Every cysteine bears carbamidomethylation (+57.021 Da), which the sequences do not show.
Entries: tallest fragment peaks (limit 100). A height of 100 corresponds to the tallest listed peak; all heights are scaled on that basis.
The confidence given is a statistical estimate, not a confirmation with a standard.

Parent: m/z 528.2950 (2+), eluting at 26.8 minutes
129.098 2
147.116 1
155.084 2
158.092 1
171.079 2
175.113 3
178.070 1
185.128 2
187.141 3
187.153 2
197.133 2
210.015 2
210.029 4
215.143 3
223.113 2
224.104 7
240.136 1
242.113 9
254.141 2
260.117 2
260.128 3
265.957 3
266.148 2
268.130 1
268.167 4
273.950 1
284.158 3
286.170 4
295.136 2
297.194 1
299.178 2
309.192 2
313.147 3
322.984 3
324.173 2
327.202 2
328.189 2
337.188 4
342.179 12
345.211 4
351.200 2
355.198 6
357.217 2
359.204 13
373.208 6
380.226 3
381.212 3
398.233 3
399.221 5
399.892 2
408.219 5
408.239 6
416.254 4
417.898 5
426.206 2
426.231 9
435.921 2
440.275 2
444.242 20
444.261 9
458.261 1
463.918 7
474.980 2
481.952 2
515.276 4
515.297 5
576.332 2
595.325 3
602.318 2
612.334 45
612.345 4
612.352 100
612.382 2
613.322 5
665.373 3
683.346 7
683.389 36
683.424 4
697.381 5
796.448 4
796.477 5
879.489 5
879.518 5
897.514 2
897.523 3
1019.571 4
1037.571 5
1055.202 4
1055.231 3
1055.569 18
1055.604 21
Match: ASTLASGVPPR
Chance of being right: 90%
Modifications: none | Molecular formula: C45H78N14O15 | Matched intensity: 22% | Backbone bonds with an ion: 4 of 10 | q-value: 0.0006 | Neutral mass: 1054.575 Da
Fragment annotation:
y6	612.35
y7	683.39
y8	796.48
y9	897.51
b3	260.13
b4	373.21
b5	444.24
y1-NH3	158.09
y6-NH3	595.33
y7-H2O	665.37
y9-H2O	879.52
b3-H2O	242.11
b4-H2O	355.20
b5-H2O	426.23
a4	345.21
GVPP internal	351.20

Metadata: Proteins were subjected to digestion with trypsin.